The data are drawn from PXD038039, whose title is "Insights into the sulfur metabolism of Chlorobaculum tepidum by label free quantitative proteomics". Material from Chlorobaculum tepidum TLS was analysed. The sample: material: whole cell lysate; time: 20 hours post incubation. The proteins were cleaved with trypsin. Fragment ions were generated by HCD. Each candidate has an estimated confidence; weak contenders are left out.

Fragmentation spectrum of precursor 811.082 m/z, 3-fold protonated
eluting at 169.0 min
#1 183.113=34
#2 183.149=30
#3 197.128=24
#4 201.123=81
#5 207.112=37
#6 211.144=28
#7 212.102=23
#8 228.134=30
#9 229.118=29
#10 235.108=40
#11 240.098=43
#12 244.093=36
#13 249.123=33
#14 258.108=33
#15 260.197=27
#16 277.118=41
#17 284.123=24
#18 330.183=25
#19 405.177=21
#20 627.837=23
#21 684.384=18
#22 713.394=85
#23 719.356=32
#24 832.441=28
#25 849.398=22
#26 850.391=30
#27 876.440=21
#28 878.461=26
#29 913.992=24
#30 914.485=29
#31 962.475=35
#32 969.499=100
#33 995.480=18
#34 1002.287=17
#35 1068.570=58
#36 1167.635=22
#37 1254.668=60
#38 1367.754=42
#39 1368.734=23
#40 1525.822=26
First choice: ISFEQATESALSVVHIQSDELK, probability 0.99
Chemical formula: C106H171N27O38
From protein: Ribonuclease Y (rny, Q8KEF5)
Protein's organism: Chlorobaculum tepidum
Observed mass: 2430.224 Da
Fragment matches:
183.113: b2-H2O
201.123: b2
207.112: SF-CO internal
235.108: SF internal
240.098: EQ-H2O internal
249.123: FE-CO internal
258.108: EQ internal
260.197: y2
277.118: FE internal
330.183: b3-H2O
405.177: FEQ internal
627.837: y11²⁺
684.384: y12²⁺
719.356: y6
832.441: y7
878.461: y16²⁺
969.499: y8
1068.570: y9
1167.635: y10
1254.668: y11
1367.754: y12
1525.822: y14